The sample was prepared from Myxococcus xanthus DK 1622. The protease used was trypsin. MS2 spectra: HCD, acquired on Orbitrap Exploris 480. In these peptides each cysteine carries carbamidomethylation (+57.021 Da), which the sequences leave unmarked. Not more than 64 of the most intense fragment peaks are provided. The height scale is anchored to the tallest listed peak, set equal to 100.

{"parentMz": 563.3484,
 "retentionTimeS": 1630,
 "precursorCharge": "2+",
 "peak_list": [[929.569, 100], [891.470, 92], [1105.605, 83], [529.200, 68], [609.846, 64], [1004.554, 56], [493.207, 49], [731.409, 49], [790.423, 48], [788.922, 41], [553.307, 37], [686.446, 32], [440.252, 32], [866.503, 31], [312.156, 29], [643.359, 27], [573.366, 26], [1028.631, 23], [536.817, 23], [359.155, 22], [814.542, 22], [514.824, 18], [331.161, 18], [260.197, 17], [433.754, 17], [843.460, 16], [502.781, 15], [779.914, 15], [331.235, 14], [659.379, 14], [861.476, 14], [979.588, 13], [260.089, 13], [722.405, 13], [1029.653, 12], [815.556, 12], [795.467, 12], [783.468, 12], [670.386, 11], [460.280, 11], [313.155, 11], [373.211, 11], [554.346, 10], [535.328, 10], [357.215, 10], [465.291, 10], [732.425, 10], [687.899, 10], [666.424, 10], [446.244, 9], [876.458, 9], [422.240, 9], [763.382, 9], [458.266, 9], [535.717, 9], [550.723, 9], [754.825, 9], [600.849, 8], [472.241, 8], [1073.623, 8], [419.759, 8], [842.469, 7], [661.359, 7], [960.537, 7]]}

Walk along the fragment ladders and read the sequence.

A neutral mass of 1124.682 Da follows from the precursor at m/z 563.3484 with charge 2+.

From a start of water plus a proton (19.018), the y ions read from the C-terminal end:
y2 260.197: +241.179 = a gap that could be K + L/I
y3 331.235: +71.038 = A
y4 460.280: +129.045 = E
y5 573.366: +113.086 = L/I
y6 686.446: +113.080 = L/I
y7 814.542: +128.096 = K
y8 929.569: +115.027 = D
y9 1028.631: +99.062 = V
Gap from the last y ion to MH+: 97.06 = P

For the b series, read from the N-terminus and start from a proton (1.007):
b ion 312.156: +311.149 = unidentified residues
b ion 440.252: +128.096 = K
b ion 666.424: +226.172 = tentatively L/I + L/I
b ion 795.467: +129.043 = E
b ion 866.503: +71.036 = A
b ion 979.588: +113.085 = L/I
(MH+ - H2O) less the final b ion: 128.09 = K

The peptide matched here is PVDKIIEAIK; its mass is calculated as 1124.681 Da. The steps do not tell L from I, so the letters chosen there are not shown by the ladders.

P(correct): 0.99
What each peak is:
- 260.197: y2
- 331.235: y3
- 460.280: y4
- 573.366: y5
- 686.446: y6
- 814.542: y7
- 929.569: y8
- 465.291: y8++
- 1028.631: y9
- 514.824: y9++
- 312.156: b3
- 440.252: b4
- 666.424: b6
- 795.467: b7
- 866.503: b8
- 433.754: b8++
- 979.588: b9
- 422.240: b4-H2O
- 535.328: b5-H2O
- 554.346: prec-H2O++
- 357.215: int(DKI)